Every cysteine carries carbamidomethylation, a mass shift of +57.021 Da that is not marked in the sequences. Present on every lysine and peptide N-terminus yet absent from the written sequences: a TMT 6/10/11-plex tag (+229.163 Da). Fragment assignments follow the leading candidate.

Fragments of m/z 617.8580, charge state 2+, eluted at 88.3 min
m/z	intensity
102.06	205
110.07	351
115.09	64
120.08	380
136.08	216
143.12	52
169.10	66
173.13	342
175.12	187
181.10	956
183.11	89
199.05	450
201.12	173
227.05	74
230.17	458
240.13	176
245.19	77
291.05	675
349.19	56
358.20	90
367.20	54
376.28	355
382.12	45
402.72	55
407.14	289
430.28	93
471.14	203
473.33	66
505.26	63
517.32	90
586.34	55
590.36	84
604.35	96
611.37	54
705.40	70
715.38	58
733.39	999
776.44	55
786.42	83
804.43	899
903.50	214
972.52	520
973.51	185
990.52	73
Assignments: imm E 102.06; cleaved tag 230.17; y2 245.19; b2 430.28; b3 517.32; b4-H2O 586.34; b4 604.35; a5 705.40; b5-H2O 715.38; b5 733.39; b6-H2O 786.42; b6 804.43; b7 903.50; b8-H2O 972.52; b8 990.52
Leading candidate: TVSSEAVSLL, near certain
Elemental formula: C51[13C]4H96N11[15N]O19
Cleavages seen: 7 of 9
Protein: RNA cytidine acetyltransferase (Nat10, Q8K224)
Measured neutral mass: 1233.701 Da
Order not fixed by the main ion series: T1-V2

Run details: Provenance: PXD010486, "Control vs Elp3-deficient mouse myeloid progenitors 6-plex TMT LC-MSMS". In terms of species, the sample is from Mus musculus. The study asks how loss of the tRNA-modifying Elongator subunit Elp3 changes the proteome of mouse bone marrow myeloid progenitors. Three pooled control (Elp3fl/fl) and three Elp3-deficient (Elp3fl/fl vav-iCre) samples were labelled with TMT 6-plex, combined and analysed together. The sample: material: bone marrow myeloid progenitor cells (Lineage- Sca1- Kit+); genotypes mixed: control (Elp3 floxed) and Elp3-deficient (Elp3 floxed vav-iCre), 3 each. The peptides result from digestion with trypsin. Measured on Q Exactive.